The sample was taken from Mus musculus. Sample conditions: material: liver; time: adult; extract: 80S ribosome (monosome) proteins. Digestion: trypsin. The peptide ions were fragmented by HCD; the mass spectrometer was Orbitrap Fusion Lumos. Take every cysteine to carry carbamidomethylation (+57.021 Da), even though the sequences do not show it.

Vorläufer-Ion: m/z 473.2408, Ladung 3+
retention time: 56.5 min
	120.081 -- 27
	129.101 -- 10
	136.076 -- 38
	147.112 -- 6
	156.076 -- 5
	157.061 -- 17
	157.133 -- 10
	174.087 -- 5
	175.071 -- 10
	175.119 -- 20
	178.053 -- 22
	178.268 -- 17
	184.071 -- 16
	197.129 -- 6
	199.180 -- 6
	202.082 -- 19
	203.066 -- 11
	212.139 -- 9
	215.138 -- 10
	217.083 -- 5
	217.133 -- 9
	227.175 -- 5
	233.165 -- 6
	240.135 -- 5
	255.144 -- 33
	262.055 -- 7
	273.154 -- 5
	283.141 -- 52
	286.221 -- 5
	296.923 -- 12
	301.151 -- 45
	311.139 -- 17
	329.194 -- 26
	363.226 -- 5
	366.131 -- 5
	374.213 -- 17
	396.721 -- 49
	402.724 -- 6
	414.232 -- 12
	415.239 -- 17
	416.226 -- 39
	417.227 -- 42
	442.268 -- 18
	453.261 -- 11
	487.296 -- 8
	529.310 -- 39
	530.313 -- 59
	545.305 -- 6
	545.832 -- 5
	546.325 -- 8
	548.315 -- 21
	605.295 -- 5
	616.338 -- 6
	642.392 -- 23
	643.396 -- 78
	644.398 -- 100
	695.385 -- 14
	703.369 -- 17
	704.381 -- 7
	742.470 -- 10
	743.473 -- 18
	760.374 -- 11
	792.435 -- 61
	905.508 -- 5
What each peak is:
- y1+, 175.119
- y5+, 548.315
- y6+, 695.385
- y7+, 792.435
- y7++, 396.721
- y8++, 453.261
- b2+, 203.066
- b3+, 366.131
- a2+, 175.071
- imm. F, 120.081
- imm. Y, 136.076
Candidate sequences:
* SDYFIPFSTGKR (secure)
PTMs: none
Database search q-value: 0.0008
Source protein: Cytochrome P450 2C37 (Cyp2c37, P56654)
Location: 422-433
Neutral mass: 1416.701 Da
Stretches of unproven order: S1-D2, S8-K11